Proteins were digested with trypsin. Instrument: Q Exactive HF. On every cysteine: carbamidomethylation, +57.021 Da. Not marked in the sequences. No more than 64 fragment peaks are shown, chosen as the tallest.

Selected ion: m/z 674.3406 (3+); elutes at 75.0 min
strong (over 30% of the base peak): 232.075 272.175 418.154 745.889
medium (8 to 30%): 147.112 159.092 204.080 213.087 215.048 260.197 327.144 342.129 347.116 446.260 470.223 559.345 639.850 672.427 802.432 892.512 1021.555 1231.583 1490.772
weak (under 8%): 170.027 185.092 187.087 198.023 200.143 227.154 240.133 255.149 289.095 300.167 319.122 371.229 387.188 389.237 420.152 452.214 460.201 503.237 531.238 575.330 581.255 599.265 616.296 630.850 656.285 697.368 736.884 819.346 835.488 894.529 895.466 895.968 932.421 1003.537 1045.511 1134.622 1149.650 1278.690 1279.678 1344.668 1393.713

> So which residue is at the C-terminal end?
Residue: lysine (K).

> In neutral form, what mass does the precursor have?
(m/z − 1.00728) × 3 = 2020.000 Da.

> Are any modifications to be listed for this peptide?
No.

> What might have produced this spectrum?
ACWIPDEKEGYLLGEIK
Confidence: 99%

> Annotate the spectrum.
147.112 = y1+, 159.092 = imm W, 185.092 = int. PD-CO, 204.080 = a2+, 213.087 = int. PD, 232.075 = b2+, 260.197 = y2+, 319.122 = int. CW-CO, 342.129 = int. PDE, 347.116 = int. CW, 371.229 = y3-H2O+, 387.188 = int. EKE, 389.237 = y3+, 418.154 = b3+, 446.260 = y4+, 460.201 = int. CWI, 470.223 = int. PDEK, 531.238 = b4+, 559.345 = y5+, 575.330 = y10++, 599.265 = int. PDEKE, 630.850 = y11-H2O++, 639.850 = y11++, 656.285 = int. PDEKEG, 672.427 = y6+, 697.368 = y12++, 736.884 = y13-H2O++, 745.889 = y13++, 802.432 = y14++, 835.488 = y7+, 892.512 = y8+, 895.466 = y15++, 895.968 = y15++ iso1, 1003.537 = y9-H2O+, 1021.555 = y9+, 1149.650 = y10+, 1278.690 = y11+, 1393.713 = y12+, 1490.772 = y13+

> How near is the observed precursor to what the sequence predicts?
We calculate m/z 674.3398, so the error is +1.2 ppm.

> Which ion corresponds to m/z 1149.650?
m/z 1149.650 is assigned as y10+, that is, the last 10 residues (KEGYLLGEIK), charge 1+.